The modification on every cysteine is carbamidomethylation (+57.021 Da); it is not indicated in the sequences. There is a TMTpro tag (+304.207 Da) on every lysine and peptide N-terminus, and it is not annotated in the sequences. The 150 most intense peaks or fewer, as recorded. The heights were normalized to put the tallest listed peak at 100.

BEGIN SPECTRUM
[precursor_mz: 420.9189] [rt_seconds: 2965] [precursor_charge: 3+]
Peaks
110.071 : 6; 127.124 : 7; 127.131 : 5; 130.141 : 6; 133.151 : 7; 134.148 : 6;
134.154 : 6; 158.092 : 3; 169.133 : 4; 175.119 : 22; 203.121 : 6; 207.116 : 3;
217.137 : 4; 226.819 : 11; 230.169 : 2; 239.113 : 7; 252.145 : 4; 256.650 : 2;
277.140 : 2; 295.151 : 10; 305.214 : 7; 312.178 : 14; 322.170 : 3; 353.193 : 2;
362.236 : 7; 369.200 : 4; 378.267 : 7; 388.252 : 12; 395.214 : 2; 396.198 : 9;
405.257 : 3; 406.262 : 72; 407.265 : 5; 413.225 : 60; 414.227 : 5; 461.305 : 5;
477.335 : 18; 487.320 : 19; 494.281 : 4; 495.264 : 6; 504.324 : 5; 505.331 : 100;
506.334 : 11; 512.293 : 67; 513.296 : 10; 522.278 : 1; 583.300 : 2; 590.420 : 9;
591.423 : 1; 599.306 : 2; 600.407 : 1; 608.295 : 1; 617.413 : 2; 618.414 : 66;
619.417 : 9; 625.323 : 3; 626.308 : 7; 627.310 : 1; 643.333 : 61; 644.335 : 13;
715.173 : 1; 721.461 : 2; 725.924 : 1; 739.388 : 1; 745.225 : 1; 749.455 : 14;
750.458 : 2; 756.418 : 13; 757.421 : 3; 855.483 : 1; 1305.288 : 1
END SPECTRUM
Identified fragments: 175.119 y1; 312.178 y2; 413.225 y3; 207.116 y3²⁺; 512.293 y4; 256.650 y4²⁺; 643.333 y5; 322.170 y5²⁺; 756.418 y6; 855.483 y7; 406.262 b1; 505.331 b2; 618.414 b3; 749.455 b4; 158.092 y1-NH3; 295.151 y2-NH3; 395.214 y3-H2O; 396.198 y3-NH3; 494.281 y4-H2O; 495.264 y4-NH3; 625.323 y5-H2O; 626.308 y5-NH3; 739.388 y6-NH3; 487.320 b2-H2O; 600.407 b3-H2O; 378.267 a1; 477.335 a2; 590.420 a3; 721.461 a4; 239.113 internal TH; 110.071 Imm-H; 305.214 cleaved tag; 127.124 tag reporter; 127.131 tag reporter; 130.141 tag reporter; 133.151 tag reporter; 134.148 tag reporter; 134.154 tag reporter; 407.265 b1+i; 414.227 y3+i; 506.334 b2+i; 513.296 y4+i; 591.423 a3+i; 619.417 b3+i; 627.310 y5-NH3+i; 644.335 y5+i; 750.458 b4+i; 757.421 y6+i
Peptide: TVLMVTHR (0.99)
Modifications: only the fixed ones
Elemental formula: C49[13C]7H98N14[15N]2O14S
Monoisotopic mass: 1259.7345 Da
Bond coverage: 7 of 7
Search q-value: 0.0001
Neutral mass: 1259.735 Da
Order not fixed by the main ion series: none

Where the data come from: Proteins were proteolysed with trypsin. Recorded on Orbitrap Fusion Lumos.